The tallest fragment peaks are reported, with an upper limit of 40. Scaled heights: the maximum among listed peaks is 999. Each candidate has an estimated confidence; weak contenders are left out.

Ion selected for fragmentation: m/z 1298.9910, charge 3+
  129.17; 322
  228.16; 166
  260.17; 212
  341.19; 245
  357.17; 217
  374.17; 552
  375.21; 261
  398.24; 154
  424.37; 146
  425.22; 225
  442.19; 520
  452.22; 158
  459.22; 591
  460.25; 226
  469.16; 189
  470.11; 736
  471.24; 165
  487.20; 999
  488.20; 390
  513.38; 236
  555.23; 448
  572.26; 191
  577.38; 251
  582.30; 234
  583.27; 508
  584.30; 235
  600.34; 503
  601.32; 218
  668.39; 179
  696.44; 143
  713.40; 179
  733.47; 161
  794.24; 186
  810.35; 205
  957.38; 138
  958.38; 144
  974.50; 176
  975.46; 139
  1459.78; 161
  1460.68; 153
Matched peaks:
129.17 → y1-H2O
260.17 → b3 or y2
341.19 → y3-H2O
357.17 → b4-NH3
374.17 → b4
459.22 → a5
469.16 → b5-H2O
487.20 → b5
488.20 → b5 M+1
572.26 → a6
577.38 → y5
582.30 → b6-H2O or y11²⁺
583.27 → b6-NH3
584.30 → b6-NH3 M+1
600.34 → b6
601.32 → b6 M+1
696.44 → b7-NH3
713.40 → b7
733.47 → y7
810.35 → b8-NH3
957.38 → b9-NH3
974.50 → b9
975.46 → b9 M+1
1459.78 → y15
1460.68 → y15 M+1
Top hit: SGDNIILNM(+15.99)PNNVTFDSSSATLKPAGADTLTGVAM(+15.99)VLK (fairly high, 90%)
Monoisotopic mass: 3893.9391 Da | Precursor mass error: +3.1 ppm | Matched intensity: 65% | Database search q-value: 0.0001 | Observed mass: 3893.951 Da

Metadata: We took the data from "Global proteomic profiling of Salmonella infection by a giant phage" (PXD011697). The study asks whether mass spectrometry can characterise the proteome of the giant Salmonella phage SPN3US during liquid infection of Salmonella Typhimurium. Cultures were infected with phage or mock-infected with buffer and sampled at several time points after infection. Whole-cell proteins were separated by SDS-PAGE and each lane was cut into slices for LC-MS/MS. Enzymatic digestion was performed using trypsin. Run on Orbitrap Fusion Lumos. MS2 resolution: low (0.5 m/z tolerance).